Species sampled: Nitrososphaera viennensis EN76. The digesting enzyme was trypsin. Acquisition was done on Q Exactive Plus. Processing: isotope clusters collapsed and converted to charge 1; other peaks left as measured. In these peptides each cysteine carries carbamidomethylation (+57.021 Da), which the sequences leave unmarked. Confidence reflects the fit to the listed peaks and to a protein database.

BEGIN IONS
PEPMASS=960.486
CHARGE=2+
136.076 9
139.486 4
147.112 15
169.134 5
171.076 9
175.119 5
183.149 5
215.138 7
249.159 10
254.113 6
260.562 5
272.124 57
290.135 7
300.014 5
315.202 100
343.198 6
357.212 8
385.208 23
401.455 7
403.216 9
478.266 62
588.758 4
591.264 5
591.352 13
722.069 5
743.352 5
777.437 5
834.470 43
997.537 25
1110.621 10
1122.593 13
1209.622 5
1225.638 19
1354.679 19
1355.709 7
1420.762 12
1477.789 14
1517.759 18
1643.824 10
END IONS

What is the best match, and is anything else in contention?
TSTLYEDLYGSVIYPAK
Conf.: 99%

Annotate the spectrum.
136.08 (imm Y), 147.11 (y1), 171.08 (b2-H2O), 215.14 (internal TL), 272.12 (b3-H2O), 290.14 (b3), 315.20 (y3), 357.21 (internal GSVI), 385.21 (b4-H2O), 403.22 (b4), 478.27 (y4), 591.35 (y5), 777.44 (y7), 834.47 (y8), 997.54 (y9), 1110.62 (y10), 1225.64 (y11), 1354.68 (y12), 1517.76 (y13)

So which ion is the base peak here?
The identity of the m/z 315.202 peak is y3: the last 3 residues (PAK), charge 1+.

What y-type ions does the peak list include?
y1, y3, y4, y5, y7, y8, y9, y10, y11, y12 and y13.